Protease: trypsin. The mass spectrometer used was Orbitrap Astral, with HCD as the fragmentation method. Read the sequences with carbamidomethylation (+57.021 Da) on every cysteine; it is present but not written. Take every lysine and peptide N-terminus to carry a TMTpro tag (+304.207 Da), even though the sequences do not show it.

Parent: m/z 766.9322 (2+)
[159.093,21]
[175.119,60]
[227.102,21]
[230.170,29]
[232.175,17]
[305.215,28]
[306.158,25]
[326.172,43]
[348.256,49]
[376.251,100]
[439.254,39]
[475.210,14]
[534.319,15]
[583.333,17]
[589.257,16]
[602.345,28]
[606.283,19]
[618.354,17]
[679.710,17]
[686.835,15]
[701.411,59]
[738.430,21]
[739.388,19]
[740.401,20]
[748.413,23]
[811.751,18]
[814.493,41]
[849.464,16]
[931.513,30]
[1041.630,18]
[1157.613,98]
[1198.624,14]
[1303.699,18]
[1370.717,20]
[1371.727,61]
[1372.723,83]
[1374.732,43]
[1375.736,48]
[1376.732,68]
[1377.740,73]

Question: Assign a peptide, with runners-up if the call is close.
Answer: APEVILNWMR 99%

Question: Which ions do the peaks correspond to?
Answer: 175.119 [y1]; 306.158 [y2]; 606.283 [y4]; 931.513 [y7]; 1157.613 [y9]; 376.251 [b1]; 602.345 [b3]; 701.411 [b4]; 814.493 [b5]; 1041.630 [b7]; 475.210 [y3-NH3]; 589.257 [y4-NH3]; 348.256 [a1]; 227.102 [int(PE)]; 326.172 [int(PEV)]; 439.254 [int(PEVI)]; 159.093 [W immonium]; 305.215 [tag ion]

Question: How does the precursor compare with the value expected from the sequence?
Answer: The theoretical value, m/z 766.9326, yields a relative error of -0.5 ppm.

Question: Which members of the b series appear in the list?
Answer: b1, b3, b4, b5 and b7.